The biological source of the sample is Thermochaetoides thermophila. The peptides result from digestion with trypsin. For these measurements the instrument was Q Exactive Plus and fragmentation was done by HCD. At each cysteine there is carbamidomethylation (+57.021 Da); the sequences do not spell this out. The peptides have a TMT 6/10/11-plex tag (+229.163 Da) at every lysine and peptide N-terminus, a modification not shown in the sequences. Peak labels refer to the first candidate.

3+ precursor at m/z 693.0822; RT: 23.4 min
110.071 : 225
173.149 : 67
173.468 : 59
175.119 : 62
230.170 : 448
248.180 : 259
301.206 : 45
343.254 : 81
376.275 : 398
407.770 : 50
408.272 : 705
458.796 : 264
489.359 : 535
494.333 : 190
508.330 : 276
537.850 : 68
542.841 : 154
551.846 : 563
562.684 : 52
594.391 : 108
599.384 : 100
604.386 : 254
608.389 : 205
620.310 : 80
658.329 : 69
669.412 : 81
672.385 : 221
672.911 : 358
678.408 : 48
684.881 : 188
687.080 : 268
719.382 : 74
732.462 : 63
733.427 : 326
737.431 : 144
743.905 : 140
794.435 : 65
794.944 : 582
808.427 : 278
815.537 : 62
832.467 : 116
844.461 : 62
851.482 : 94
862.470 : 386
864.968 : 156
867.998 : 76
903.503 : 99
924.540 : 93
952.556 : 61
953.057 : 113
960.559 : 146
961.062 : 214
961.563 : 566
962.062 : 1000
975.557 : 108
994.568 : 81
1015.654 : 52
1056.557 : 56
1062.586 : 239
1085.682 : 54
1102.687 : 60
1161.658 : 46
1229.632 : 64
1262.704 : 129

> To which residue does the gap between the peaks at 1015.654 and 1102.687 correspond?
The gap equals 87.033 and corresponds to serine (S), which has a residue mass of 87.032.

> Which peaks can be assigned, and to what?
y1: 376.275
y2: 489.359
y3: 604.386
y4: 733.427
y5: 862.470
y6: 975.557
y7: 1062.586
y8: 1161.658
y9: 1262.704
y11++: 867.998
b1: 343.254
b3: 815.537
b3++: 408.272
b4++: 458.796
b5: 1015.654
b5++: 508.330
b6: 1102.687
b6++: 551.846
b7++: 608.389
b8++: 672.911
b9++: 737.431
b10++: 794.944
b11++: 851.482
y5-H2O: 844.461
b6-H2O++: 542.841
b7-H2O++: 599.384
p-H2O+++: 687.080
cleaved tag: 230.170

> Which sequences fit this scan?
IKDTVSIEEDLK (prob. 99%)